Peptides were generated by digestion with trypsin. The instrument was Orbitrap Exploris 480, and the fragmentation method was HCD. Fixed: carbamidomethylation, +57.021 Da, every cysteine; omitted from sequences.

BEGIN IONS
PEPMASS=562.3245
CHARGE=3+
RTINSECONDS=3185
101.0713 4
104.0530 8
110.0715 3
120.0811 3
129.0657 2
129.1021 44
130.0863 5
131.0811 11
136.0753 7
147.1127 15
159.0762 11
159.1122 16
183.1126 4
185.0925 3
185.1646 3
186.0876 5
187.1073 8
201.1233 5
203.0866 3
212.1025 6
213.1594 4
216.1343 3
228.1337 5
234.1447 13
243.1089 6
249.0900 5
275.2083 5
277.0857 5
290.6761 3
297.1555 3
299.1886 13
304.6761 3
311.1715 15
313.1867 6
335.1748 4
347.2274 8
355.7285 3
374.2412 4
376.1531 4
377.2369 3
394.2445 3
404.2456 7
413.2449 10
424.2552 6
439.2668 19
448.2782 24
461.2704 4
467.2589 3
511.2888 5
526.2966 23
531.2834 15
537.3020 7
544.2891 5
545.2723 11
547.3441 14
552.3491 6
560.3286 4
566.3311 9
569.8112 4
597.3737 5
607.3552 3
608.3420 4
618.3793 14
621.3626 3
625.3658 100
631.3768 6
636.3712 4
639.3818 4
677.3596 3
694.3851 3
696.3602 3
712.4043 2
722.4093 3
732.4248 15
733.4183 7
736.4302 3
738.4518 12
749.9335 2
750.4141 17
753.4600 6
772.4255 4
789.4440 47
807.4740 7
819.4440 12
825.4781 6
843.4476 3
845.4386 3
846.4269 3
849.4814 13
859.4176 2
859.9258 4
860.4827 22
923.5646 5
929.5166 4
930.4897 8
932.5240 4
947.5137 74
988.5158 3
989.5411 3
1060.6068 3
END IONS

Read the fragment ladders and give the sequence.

The 3+ precursor at m/z 562.3245 corresponds to a neutral mass of 1683.952 Da.

y ladder, starting at 19.018 for water plus a proton, read from the C-terminus:
y1 147.1127: +128.0949 = K
y2 234.1447: +87.0320 = S
y3 347.2274: +113.0827 = L/I
y4 448.2782: +101.0508 = T
y5 547.3441: +99.0659 = V
y6 618.3793: +71.0352 = A
y7 732.4248: +114.0455 = N
y8 789.4440: +57.0192 = G
y9 860.4827: +71.0387 = A
y10 947.5137: +87.0310 = S
y11 1060.6068: +113.0931 = L/I
From: last y ion; to: whole peptide (MH+); difference: 624.35 = a gap that this step does not resolve

Beginning at a proton (1.007), read the b ions from the N-terminus:
b2 187.1073: +186.1000 = a gap consistent with S + V
b(n) 526.2966: +339.1893 = a gap that this step does not resolve
b(n) 625.3658: +99.0692 = V
b(n) 738.4518: +113.0860 = L/I
b(n) 825.4781: +87.0263 = S

Result: [186.1000][339.1893]VLSAGNAVTLSK, incomplete where a mass is shown. Read L as L or I.

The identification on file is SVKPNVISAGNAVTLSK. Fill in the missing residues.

Gap 186.1000 -> SV (186.100)
Gap 339.1893 -> KPN (339.191)
Total: 1683.952 Da calculated, 1683.952 Da from the precursor.

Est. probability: 99%
Peak labels: 101.0713: int. AG-CO; 129.0657: int. AG; 129.1021: y1-H2O; 130.0863: y1-NH3; 131.0811: int. SA-CO; 147.1127: y1; 159.0762: int. SA; 159.1122: a2; 183.1126: int. IS-H2O; 185.1646: int. VI-CO; 186.0876: int. NA; 187.1073: b2; 201.1233: int. IS; 212.1025: int. PN; 213.1594: int. VI; 216.1343: y2-H2O; 234.1447: y2; 243.1089: int. AGN; 304.6761: b6-NH3^2+; 311.1715: int. PNV; 313.1867: b6^2+; 347.2274: y3; 394.2445: b4-H2O; 413.2449: b8^2+; 424.2552: int. PNVI; 439.2668: int. VKPN; 448.2782: y4; 511.2888: int. PNVIS; 526.2966: b5; 547.3441: y5; 569.8112: b12^2+; 597.3737: a6; 607.3552: b6-H2O; 608.3420: b6-NH3; 618.3793: y6; 625.3658: b6; 732.4248: y7; 738.4518: b7; 749.9335: y15^2+; 772.4255: y8-NH3; 789.4440: y8; 807.4740: b8-H2O; 825.4781: b8; 843.4476: y9-NH3; 860.4827: y9; 930.4897: y10-NH3; 947.5137: y10; 1060.6068: y11
Apparently also in the isolation window: KIVINQGLGMAVADKK (3+), giving 275.2083: y2; 461.2704: y4; 631.3768: y6; 753.4600: b7; 819.4440: y8; 923.5646: b9; 932.5240: y9; 989.5411: y10